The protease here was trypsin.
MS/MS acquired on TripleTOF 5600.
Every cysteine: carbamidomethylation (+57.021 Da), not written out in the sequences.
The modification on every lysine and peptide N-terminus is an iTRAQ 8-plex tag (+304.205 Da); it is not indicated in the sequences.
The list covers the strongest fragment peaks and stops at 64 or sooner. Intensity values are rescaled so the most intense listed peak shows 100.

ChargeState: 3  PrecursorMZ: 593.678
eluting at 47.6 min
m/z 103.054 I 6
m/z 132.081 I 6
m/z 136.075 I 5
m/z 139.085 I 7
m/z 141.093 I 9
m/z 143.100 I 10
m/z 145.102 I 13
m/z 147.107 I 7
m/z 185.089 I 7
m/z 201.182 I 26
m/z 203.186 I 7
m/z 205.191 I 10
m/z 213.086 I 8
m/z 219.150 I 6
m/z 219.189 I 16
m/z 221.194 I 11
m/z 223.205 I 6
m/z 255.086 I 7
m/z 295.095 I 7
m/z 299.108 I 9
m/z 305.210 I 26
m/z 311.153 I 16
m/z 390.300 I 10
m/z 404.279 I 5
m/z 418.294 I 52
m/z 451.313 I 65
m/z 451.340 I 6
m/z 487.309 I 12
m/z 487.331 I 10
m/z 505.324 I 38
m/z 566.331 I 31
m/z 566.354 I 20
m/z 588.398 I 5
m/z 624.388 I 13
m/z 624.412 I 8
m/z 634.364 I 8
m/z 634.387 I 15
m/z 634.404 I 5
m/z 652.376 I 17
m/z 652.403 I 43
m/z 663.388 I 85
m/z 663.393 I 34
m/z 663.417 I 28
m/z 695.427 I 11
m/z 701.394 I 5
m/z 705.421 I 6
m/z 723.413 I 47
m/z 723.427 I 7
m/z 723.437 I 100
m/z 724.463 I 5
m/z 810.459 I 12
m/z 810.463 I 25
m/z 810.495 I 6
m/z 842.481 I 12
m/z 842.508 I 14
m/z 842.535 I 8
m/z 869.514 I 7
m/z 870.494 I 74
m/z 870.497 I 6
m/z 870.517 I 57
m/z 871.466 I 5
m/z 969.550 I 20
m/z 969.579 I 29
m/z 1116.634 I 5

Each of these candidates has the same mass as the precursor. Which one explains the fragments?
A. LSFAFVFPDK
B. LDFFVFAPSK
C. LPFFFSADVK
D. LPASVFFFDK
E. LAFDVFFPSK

Answer: A

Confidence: almost certain
Ions assigned:
  451.313 y1 +K
  566.354 y2 +D
  663.393 y3 +P
  810.463 y4 +F
  418.294 b1 +L
  505.324 b2 +S
  652.403 b3 +F
  723.437 b4 +A
  870.497 b5 +F
  969.579 b6 +V
  1116.634 b7 +F
  487.309 b2-H2O
  634.387 b3-H2O
  705.421 b4-H2O
  390.300 a1
  624.412 a3
  842.508 a5
  305.210 tag ion